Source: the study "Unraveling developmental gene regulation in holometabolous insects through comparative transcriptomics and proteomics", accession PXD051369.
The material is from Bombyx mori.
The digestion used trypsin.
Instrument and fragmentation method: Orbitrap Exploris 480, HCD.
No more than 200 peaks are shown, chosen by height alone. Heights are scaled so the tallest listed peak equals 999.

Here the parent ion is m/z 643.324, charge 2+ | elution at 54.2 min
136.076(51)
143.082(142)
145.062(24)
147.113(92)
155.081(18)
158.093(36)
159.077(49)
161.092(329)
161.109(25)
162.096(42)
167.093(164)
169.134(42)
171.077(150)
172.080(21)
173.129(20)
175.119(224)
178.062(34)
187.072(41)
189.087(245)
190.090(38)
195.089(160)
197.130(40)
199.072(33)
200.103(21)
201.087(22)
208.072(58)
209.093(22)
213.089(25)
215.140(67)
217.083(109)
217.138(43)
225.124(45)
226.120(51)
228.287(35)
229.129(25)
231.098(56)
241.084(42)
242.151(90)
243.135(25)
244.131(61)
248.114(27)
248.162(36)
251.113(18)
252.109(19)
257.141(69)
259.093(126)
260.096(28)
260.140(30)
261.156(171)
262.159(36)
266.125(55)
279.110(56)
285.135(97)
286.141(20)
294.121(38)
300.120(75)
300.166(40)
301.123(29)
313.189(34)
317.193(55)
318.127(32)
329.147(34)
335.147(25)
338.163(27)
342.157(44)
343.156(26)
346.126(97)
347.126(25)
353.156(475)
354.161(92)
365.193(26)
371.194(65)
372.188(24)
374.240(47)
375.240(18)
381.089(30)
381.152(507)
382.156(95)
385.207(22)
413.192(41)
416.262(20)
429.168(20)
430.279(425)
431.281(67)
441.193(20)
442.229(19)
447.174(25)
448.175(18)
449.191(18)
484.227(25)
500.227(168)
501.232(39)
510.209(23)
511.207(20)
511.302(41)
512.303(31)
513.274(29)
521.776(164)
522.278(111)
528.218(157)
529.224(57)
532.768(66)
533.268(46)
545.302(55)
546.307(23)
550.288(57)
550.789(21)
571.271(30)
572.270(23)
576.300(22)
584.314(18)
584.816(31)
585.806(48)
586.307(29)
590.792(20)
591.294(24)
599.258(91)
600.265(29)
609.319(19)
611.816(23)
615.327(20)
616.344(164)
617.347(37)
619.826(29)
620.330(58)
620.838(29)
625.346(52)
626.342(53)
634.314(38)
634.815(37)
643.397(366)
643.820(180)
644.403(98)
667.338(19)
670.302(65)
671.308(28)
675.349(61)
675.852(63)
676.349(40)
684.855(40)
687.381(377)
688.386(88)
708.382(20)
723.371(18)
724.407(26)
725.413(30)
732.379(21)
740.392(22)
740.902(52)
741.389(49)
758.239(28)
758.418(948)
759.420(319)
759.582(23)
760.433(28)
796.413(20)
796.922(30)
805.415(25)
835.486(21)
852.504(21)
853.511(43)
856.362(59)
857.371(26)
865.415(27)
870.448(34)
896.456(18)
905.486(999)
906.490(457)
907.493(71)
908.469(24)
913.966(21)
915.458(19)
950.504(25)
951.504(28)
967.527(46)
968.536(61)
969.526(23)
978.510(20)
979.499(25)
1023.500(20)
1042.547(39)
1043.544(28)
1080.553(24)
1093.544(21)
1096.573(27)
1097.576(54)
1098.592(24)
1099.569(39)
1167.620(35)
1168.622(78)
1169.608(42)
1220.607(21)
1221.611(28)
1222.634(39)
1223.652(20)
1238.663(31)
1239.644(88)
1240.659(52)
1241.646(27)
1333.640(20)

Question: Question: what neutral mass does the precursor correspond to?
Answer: Multiplying (m/z − 1.00728) by 2 gives a neutral mass of 1284.633 Da.

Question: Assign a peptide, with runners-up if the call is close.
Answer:
1. DAGHFAAADIAAR (90%)

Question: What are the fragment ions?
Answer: 143.08: int(AA) | 158.09: y1-17 | 159.08: a2 | 167.09: int(GH-28) | 175.12: y1 | 187.07: b2 | 195.09: int(GH) | 229.13: y2-17 | 257.14: int(HF-28) | 266.13: int(AGH) | 285.14: int(HF) | 286.14: int(HF) iso1 | 300.17: y3-17 | 317.19: y3 | 329.15: int(AAAD) | 342.16: int(GHF) | 353.16: a4 | 354.16: a4 iso1 | 371.19: int(AADI) | 381.15: b4 | 382.16: b4 iso1 | 413.19: int(AGHF) | 430.28: y4 | 431.28: y4 iso1 | 500.23: a5 | 501.23: a5 iso1 | 510.21: b5-18 | 521.78: y10(2+) | 522.28: y10(2+) iso1 | 528.22: b5 | 529.22: b5 iso1 | 545.30: y5 | 546.31: y5 iso1 | 550.29: y11(2+) | 550.79: y11(2+) iso1 | 585.81: y12(2+) | 586.31: y12(2+) iso1 | 599.26: b6 | 600.27: b6 iso1 | 616.34: y6 | 617.35: y6 iso1 | 634.31: precursor-18(2+) | 634.82: precursor-18(2+) iso1 | 670.30: b7 | 671.31: b7 iso1 | 687.38: y7 | 688.39: y7 iso1 | 741.39: y8-17 | 758.42: y8 | 759.42: y8 iso1 | 856.36: b9 | 857.37: b9 iso1 | 905.49: y9 | 906.49: y9 iso1 | 907.49: y9 iso2 | 1042.55: y10 | 1043.54: y10 iso1 | 1099.57: y11
Further peaks fit a co-eluting peptide: TSEELQAAEDKVNHLNK (3+), giving 147.11: y1 | 189.09: b2 | 261.16: y2 | 374.24: y3 | 447.17: b4 | 511.30: y4 | 625.35: y5 | 724.41: y6 | 852.50: y7 | 1096.57: y9 | 1167.62: y10